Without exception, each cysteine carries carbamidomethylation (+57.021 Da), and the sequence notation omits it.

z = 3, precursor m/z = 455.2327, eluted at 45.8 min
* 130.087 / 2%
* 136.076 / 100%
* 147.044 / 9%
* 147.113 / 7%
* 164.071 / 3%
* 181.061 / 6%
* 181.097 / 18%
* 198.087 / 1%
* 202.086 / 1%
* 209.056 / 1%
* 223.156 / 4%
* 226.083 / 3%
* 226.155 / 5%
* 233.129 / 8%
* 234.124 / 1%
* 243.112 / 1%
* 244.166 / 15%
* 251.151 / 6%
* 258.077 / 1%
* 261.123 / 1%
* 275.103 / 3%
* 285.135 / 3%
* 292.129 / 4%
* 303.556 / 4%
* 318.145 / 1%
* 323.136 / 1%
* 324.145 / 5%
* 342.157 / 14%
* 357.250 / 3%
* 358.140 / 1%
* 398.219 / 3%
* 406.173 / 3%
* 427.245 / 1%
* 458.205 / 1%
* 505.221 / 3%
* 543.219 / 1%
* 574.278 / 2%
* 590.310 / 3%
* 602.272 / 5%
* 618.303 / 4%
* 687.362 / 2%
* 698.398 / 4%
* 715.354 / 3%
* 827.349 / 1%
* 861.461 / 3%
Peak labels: 147.113: y1 +K, 244.166: y2 +P, 357.250: y3 +L, 698.398: y6 +GFH, 861.461: y7 +Y, 292.129: b2 +YQ, 406.173: b3 +N, 130.087: y1-NH3, 226.155: y2-H2O, 275.103: b2-NH3, 223.156: internal HL-CO, 233.129: internal PY-CO, 251.151: internal HL, 261.123: internal PY, 285.135: internal FH, 318.145: internal PYG, 342.157: internal GFH, 398.219: internal FHL, 505.221: internal YGFH, 602.272: internal PYGFH, 715.354: internal PYGFHL, 136.076: Imm-Y
Peptide candidates:
1) YQNPYGFHLPK [99%]
Modified residues: none; Chemical formula: C66H90N16O16; Calculated mass: 1362.6721 Da; Error: +3.1 ppm; Explained intensity: 73%; Bonds covered: 7 of 10

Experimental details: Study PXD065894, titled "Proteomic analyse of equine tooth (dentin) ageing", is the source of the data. The sample was sourced from Equus caballus. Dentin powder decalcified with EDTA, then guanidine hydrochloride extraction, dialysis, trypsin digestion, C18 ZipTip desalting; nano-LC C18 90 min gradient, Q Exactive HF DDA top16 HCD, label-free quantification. Experimental condition: material: dentin. Digestion was done with trypsin. Mass spectrometer: Q Exactive HF.